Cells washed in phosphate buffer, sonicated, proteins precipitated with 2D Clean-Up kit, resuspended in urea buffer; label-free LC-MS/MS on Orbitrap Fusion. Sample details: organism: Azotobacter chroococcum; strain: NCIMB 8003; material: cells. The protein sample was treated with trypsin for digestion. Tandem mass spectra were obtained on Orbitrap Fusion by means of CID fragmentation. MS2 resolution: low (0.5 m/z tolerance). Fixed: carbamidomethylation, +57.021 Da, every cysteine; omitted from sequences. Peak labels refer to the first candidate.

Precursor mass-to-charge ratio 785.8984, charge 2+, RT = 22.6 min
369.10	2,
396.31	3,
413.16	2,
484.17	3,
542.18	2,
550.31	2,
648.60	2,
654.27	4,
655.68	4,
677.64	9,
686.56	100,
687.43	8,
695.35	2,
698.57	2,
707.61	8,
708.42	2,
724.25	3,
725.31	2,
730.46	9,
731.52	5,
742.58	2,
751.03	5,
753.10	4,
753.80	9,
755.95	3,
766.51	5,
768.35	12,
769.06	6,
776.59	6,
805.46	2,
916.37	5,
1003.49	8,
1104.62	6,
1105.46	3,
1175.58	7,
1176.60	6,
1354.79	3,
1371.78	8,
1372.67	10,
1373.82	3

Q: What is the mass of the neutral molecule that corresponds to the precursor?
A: The neutral mass is 1569.782 Da, from (m/z − 1.00728) × 2.

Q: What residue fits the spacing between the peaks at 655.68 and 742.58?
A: gap=86.90; residue=serine (S); residue mass=87.03

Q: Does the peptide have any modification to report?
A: No, none.

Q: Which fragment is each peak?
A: [(413.16, "y(3) +HEK"), (542.18, "y(4) +E"), (730.46, "y(6) +ST"), (916.37, "y(8) +SV"), (1003.49, "y(9) +S"), (1104.62, "y(10) +T"), (1175.58, "y(11) +A"), (1371.78, "y(13) +PV"), (686.56, "y(13)^2+"), (655.68, "b(7)"), (742.58, "b(8) +S"), (1354.79, "y(13)-17"), (677.64, "y(13)-18^2+"), (550.31, "b(6)-18"), (731.52, "y(6) iso1"), (1105.46, "y(10) iso1"), (1176.60, "y(11) iso1")]

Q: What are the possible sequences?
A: AQPVATSSVSTEHEK, probability 0.99

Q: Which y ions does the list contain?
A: y3, y4, y6, y8, y9, y10, y11 and y13.

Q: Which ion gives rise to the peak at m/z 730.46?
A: Assignment for m/z 730.46: y(6), i.e. the last 6 residues (STEHEK), charge 1+.

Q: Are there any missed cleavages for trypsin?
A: Missed cleavages: none.